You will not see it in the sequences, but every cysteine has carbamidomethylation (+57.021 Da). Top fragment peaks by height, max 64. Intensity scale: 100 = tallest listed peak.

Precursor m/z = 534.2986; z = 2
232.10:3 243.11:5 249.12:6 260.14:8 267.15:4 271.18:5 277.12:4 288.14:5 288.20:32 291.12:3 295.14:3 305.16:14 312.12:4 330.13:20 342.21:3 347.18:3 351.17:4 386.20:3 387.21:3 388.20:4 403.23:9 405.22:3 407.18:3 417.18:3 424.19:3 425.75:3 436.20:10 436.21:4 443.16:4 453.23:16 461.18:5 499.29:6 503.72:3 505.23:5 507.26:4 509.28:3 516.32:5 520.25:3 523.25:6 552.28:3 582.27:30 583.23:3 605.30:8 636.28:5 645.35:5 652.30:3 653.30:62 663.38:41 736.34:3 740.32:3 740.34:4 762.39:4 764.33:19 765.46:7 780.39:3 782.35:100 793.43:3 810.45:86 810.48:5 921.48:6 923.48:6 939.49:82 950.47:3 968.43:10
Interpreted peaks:
| m/z | ion |
|---|---|
| 288.20 | y2 +LR |
| 403.23 | y3 +D |
| 516.32 | y4 +I |
| 663.38 | y5 +F |
| 810.45 | y6 +F |
| 939.49 | y7 +E |
| 405.22 | b3 +KEF |
| 552.28 | b4 +F |
| 780.39 | b6 +ID |
| 271.18 | y2-NH3 |
| 386.20 | y3-NH3 |
| 499.29 | y4-NH3 |
| 793.43 | y6-NH3 |
| 921.48 | y7-H2O |
| 387.21 | b3-H2O |
| 762.39 | b6-H2O |
| 249.12 | int(EF-CO) |
| 267.15 | int(FF-CO) |
| 277.12 | int(EF) |
| 295.14 | int(FF) |
| 523.25 | int(FFID) |
Possible peptides: {"KEFFIDLR": "near certain, 99%"}
Molecular formula: C51H78N12O13
Calculated mass: 1066.5811 Da
Mass error: +1.4 ppm
Observed mass: 1066.583 Da
Order not fixed by the main ion series: L7-R8
Probably mixed in: TWEAEMFR (2+), giving b2 288.14, b3 417.18, y3 453.23, y4 582.27, y5 653.30, y6 782.35, y7 968.43

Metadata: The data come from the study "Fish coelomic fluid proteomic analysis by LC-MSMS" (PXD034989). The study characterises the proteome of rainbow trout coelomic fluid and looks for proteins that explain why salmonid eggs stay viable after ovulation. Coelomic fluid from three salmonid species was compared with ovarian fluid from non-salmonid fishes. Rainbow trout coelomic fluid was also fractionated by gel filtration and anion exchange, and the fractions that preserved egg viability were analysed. Digestion was done with trypsin. For these measurements the instrument was timsTOF Pro.